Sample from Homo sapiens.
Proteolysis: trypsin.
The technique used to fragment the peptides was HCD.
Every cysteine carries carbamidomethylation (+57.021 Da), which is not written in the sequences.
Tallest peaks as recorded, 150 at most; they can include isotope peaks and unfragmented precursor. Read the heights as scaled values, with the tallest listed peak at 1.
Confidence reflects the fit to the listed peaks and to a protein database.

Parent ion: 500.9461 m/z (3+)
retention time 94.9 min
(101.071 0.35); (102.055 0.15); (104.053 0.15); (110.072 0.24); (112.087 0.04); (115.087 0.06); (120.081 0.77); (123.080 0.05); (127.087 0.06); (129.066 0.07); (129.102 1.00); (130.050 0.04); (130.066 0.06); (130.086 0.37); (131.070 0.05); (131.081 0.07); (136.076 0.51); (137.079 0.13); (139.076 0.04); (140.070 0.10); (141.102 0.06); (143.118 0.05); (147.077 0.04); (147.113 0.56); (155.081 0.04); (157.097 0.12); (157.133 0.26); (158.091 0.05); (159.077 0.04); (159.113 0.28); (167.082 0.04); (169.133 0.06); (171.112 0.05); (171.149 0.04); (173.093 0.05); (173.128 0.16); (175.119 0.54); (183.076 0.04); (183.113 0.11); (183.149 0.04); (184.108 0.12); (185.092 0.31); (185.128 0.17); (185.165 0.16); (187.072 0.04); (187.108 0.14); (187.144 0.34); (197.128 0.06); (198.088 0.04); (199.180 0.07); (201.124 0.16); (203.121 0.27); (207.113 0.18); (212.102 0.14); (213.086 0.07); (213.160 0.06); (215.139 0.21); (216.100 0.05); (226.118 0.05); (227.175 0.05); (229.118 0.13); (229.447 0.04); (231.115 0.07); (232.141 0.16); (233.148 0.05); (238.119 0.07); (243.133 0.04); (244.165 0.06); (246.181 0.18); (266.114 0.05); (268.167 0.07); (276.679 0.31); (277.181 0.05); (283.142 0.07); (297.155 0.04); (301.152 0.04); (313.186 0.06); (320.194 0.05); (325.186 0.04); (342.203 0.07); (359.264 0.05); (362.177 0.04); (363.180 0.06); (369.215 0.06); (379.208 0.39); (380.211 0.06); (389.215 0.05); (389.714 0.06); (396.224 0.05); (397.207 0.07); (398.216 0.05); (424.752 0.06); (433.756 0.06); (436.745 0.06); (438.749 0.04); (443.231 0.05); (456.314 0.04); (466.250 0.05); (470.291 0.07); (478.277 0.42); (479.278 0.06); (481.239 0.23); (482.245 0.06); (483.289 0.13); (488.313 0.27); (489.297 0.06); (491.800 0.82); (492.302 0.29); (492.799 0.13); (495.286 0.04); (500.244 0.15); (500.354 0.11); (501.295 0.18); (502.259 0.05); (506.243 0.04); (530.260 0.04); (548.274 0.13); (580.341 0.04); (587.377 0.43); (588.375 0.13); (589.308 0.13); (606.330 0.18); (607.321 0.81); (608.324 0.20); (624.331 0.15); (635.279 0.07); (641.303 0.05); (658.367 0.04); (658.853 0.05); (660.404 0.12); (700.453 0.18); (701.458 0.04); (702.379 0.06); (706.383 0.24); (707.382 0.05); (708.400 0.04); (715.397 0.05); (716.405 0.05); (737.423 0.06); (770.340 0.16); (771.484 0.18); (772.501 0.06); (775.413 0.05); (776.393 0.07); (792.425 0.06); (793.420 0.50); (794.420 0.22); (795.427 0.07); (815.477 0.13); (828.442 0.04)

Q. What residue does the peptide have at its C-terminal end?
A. Arginine, i.e. R.

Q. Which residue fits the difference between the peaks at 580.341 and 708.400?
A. The gap amounts to 128.059; the matching residue is glutamine (Q) at residue mass 128.059.

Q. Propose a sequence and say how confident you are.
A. PSKGPLQSVQ[Deamidated]VFGR, 99%

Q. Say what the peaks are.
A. 175.119: y1, 232.141: y2, 379.208: y3, 478.277: y4, 607.321: y5, 706.383: y6, 793.420: y7, 397.207: y7++, 702.379: y13++, 185.092: b2, 313.186: b3, 157.097: b3++, 580.341: b6, 708.400: b7, 398.216: b8++, 158.091: y1-NH3, 362.177: y3-NH3, 775.413: y7-H2O, 776.393: y7-NH3, 167.082: b2-H2O, 389.215: b8-H2O++, 389.714: b8-NH3++, 438.749: b9-H2O++, 268.167: internal-GPL, 396.224: internal-GPLQ, 101.071: Imm-Q, 112.087: Imm-R-NH3, 120.081: Imm-F, 380.211: y3 13C, 479.278: y4 13C, 608.324: y5 13C, 707.382: y6 13C, 794.420: y7 13C, 795.427: y7 13C2